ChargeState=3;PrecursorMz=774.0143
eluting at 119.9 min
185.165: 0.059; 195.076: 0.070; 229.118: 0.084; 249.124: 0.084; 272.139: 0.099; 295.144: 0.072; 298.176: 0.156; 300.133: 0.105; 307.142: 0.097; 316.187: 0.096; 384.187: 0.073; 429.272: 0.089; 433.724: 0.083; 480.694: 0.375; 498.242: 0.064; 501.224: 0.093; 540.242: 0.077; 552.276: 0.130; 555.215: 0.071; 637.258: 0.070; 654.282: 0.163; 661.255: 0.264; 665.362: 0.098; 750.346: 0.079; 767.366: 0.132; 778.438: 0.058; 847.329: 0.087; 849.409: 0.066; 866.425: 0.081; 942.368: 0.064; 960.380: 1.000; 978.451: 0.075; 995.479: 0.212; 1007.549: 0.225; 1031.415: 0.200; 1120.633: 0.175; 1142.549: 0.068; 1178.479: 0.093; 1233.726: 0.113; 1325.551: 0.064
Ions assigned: y2 at 307.142, y4 at 501.224, y5 at 661.255, y6 at 847.329, y7 at 960.380, y7(2+) at 480.694, y8 at 1031.415, y9 at 1178.479, y10 at 1325.551, b5 at 555.215, b6 at 654.282, b7 at 767.366, b8 at 866.425, b9 at 995.479, b10 at 1142.549, b2-17 at 195.076, b6-17 at 637.258, b7-17 at 750.346, b8-17 at 849.409, b9-17 at 978.451, internal VE at 229.118, internal P(ox)W-28 at 272.139, internal FF at 295.144, internal P(ox)W at 300.133, internal PDNNV at 540.242
Top hit: NPDNNVLVEFFAP(ox)WC(cam)GHC(cam)K
Estimated confidence: highly likely
Mods: oxidation on P13, carbamidomethylation on C15 and carbamidomethylation on C18
Calculated mass: 2319.0201 Da
Explained intensity: 71%
Taxon: Nematostella vectensis
Neutral mass: 2319.021 Da
Residues whose order the peaks leave open: N1-N5, G16-H17, C18-K19

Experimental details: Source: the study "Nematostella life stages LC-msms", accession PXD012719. Taxonomy: Nematostella vectensis. Enzymatic digestion was performed using trypsin. Acquired on Q Exactive with HCD.